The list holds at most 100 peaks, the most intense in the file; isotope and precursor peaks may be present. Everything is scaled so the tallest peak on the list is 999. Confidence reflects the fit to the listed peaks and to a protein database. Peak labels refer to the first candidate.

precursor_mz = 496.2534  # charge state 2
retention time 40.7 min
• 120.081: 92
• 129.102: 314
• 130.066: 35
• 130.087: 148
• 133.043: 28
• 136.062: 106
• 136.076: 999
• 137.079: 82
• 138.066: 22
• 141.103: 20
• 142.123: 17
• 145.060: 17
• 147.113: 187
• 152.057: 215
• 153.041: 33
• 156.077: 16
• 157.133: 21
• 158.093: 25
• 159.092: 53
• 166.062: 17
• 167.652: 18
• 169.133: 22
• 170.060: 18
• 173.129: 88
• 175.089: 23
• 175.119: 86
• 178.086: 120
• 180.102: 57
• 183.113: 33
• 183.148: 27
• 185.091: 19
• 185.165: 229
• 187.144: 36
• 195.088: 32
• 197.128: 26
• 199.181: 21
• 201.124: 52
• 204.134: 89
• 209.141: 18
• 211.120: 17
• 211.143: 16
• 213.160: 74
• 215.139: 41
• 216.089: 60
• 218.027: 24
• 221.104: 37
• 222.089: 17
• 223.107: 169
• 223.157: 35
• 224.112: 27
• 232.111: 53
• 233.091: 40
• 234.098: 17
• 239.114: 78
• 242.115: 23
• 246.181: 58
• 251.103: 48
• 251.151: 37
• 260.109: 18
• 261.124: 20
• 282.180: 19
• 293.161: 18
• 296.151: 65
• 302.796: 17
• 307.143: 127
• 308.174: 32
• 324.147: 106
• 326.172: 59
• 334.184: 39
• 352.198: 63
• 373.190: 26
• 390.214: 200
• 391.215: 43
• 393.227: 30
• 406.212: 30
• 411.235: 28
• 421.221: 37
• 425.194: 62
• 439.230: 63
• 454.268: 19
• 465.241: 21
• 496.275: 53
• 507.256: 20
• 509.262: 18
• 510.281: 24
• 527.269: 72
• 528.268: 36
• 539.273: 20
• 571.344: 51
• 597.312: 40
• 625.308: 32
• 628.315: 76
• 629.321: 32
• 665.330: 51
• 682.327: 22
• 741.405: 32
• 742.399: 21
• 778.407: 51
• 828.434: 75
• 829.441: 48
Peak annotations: 147.113 (y1); 204.134 (y2); 390.214 (y3); 527.269 (y4); 628.315 (y5); 741.405 (y6); 828.434 (y7); 251.103 (b2); 129.102 (y1-H2O); 130.087 (y1-NH3); 373.190 (y3-NH3); 509.262 (y4-H2O); 406.212 (y7-NH3²⁺); 233.091 (b2-H2O); 223.107 (a2); 352.198 (internal-LTH); 425.194 (internal-THW); 439.230 (internal-SLTH); 136.076 (imm. Y); 159.092 (imm. W); 137.079 (imm. Y+i); 224.112 (a2+i); 391.215 (y3+i); 528.268 (y4+i); 629.321 (y5+i); 829.441 (y7+i)
Ranking:
* YSLTHWGK: 0.99
Formula: C47H66N12O12 | Error: -0.1 ppm | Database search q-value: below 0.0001 | From protein: Toxin (PMIP32, B1VJ73) | Protein positions: 19-26 | Organism: Proteus mirabilis | Observed mass: 990.492 Da | Order not shown by the fragments: none

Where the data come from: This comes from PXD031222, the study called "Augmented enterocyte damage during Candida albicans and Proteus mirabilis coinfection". The study covers Candida albicans and Proteus mirabilis HI4320. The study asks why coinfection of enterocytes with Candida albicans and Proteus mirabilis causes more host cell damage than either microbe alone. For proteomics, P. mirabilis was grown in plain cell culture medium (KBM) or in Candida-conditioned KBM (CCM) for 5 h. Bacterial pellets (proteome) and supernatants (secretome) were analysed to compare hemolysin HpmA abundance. Pellets were bead-beaten in SDS lysis buffer; supernatants were concentrated on C4 SPE. Proteins were reduced, alkylated, acetone-precipitated and digested with trypsin/LysC. Nano-LC on a 50 cm C18 column, positive ESI, Q Exactive HF data-dependent Top15 HCD, label-free. Experimental condition: strain: HI4320; medium: KBM cell culture medium; treatment: none (unconditioned medium); time: 5 h. Peptides were produced with trypsin as the protease. The data come from Q Exactive HF.